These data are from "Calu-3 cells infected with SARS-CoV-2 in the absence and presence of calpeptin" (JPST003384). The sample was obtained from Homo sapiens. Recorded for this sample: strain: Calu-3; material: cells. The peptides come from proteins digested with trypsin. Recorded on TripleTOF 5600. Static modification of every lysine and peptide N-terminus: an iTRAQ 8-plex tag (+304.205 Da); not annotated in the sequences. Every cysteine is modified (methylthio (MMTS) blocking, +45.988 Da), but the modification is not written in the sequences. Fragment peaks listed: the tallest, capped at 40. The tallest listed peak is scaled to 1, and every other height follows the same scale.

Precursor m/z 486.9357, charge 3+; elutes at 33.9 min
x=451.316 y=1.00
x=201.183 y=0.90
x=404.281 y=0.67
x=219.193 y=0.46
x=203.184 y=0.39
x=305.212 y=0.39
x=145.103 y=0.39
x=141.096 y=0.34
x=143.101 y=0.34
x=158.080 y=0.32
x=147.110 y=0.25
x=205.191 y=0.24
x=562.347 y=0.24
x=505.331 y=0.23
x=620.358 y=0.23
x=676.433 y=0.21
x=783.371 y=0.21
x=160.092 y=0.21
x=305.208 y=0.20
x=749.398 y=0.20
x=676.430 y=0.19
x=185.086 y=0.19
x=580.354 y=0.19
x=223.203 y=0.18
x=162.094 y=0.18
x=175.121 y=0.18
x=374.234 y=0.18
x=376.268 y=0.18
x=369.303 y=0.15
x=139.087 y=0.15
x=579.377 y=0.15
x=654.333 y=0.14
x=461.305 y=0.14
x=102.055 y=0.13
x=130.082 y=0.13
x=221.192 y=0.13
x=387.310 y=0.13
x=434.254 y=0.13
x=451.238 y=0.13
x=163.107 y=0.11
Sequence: VTCEPQK
Confidence: 99%
PTMs: only the fixed ones
Chemical formula: C48[13C]14H107N15[15N]2O18S2
Error: +1.4 ppm
Intensity explained: 32%
Bond coverage: 6 of 6
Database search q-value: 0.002
Species: Homo sapiens
Measured neutral mass: 1457.785 Da
Residues whose order the peaks leave open: none
Annotation: E immonium (102.055); intact tag (305.212); b1 (404.281); y1 (451.316); b2 (505.331); y2-NH3 (562.347); y2 (579.377); b3 (654.333); y3 (676.430); b4 (783.371)